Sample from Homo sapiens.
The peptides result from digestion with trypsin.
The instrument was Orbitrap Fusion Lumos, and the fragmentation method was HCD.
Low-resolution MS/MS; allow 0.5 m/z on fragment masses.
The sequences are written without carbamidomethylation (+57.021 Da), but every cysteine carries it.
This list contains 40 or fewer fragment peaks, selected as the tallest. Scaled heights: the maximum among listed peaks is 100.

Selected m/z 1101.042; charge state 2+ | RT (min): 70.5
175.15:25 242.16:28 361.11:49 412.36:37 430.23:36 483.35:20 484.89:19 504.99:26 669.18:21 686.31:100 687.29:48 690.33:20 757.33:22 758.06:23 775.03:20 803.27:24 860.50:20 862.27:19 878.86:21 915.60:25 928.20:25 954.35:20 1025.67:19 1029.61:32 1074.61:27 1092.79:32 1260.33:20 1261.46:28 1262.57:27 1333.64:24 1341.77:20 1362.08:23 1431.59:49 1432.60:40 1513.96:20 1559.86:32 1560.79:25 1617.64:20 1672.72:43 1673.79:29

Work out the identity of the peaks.
y(1) +R (175.15) | y(2) +W (361.11) | y(5) +PVE (686.31) | y(6) +A (757.33) | y(8) +SA (915.60) | y(9) +N (1029.61) | y(12) +CEL (1431.59) | y(13) +Q (1559.86) | y(14) +L (1672.72) | b(5) (430.23) | b(5)-H2O (412.36) | y(5) isotope (687.29) | y(12) isotope (1432.60) | y(13) isotope (1560.79) | y(14) isotope (1673.79)

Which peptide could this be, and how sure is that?
1) EGATAVLQCELNSAAPVEWR | 99%

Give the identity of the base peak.
The annotation at m/z 686.31 is y(5), which stands for the last 5 residues (PVEWR), charge 1+.

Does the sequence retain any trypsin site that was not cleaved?
Zero missed sites.

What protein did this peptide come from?
Obscurin (OBSCN, Q5VST9), residues 3551 to 3570.